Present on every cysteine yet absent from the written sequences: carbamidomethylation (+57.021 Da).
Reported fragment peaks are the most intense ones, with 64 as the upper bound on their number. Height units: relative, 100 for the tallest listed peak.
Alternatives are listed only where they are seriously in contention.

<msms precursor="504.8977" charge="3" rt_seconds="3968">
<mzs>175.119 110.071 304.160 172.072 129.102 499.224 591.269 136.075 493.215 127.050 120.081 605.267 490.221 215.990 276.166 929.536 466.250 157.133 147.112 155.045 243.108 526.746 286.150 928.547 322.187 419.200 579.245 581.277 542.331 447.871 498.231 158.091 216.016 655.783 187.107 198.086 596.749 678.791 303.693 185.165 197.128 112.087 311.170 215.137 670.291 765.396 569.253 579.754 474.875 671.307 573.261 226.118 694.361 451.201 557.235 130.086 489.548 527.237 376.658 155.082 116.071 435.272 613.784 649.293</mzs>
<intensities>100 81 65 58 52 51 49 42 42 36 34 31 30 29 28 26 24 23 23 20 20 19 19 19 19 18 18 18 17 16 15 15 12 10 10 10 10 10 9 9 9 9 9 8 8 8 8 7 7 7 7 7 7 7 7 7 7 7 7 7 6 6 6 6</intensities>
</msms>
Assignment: unknown
Measured neutral mass: 1511.671 Da

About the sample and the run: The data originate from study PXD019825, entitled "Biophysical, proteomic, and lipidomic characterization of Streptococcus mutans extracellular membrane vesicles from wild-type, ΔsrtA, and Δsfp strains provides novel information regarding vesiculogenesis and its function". The sample is from Streptococcus mutans serotype C. Sample details: material: cytoplasmic membrane; medium: Terleckyj defined medium; genotype: srtA deletion. Digestion of the proteins employed trypsin. Instrument of acquisition: Q Exactive HF.